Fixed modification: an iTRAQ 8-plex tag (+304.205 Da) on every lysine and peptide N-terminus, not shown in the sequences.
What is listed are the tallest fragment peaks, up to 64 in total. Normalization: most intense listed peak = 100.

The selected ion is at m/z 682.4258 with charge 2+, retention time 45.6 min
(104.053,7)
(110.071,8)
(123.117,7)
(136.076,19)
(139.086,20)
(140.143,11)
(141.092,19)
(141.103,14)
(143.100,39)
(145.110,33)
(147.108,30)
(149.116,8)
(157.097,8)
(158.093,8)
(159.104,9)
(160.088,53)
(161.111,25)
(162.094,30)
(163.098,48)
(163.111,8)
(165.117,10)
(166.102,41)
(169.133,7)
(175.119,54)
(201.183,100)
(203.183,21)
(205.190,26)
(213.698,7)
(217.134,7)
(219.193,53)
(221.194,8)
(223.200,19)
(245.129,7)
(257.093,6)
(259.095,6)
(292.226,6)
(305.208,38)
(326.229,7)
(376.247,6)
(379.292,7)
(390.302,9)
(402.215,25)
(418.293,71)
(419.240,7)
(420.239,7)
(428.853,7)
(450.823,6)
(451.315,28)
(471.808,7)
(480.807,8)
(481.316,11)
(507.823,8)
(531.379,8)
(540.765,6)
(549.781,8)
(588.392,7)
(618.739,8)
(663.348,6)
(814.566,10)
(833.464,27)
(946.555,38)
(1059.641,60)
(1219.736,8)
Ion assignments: 418.293 (b(1)+); 175.119 (y(1)+); 946.555 (y(8)+); 833.464 (y(7)+); 402.215 (y(3)-NH3+); 814.566 (b(5)+); 390.302 (a(1)+); 158.093 (y(1)-NH3+); 531.379 (b(2)+); 104.053 (Imm-M); 419.240 (y(3)+); 588.392 (b(3)+)
Putative peptide: LLGLLMPFR - 99%
Calculated mass: 1362.8364 Da
Matched intensity: 22%
Backbone bonds with an ion: 6 of 8
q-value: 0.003
Protein: [Pyruvate dehydrogenase [acetyl-transferring]]-phosphatase 1, mitochondrial (A0A3Q1FSG7)
Position in protein: 332-340
Taxon: Acanthochromis polyacanthus
Observed mass: 1362.837 Da
Order not fixed by the main ion series: P7-F8

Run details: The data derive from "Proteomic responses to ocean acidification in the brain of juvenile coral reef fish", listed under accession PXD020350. The sample analysed here came from Acanthochromis polyacanthus. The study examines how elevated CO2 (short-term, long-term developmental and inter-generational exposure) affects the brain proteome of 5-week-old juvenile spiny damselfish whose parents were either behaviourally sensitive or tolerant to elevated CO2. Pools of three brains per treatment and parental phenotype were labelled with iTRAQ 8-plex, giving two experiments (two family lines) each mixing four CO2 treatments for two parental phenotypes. Conditions of this sample: material: whole brain; time: juvenile, 5 weeks old; extract: protein, tryptic peptides, SCX fractionated; mixed channels: control and elevated CO2 (short-term, long-term, inter-generational) for sensitive and tolerant parental phenotypes. Proteins were proteolysed with trypsin. The instrument was Q Exactive HF.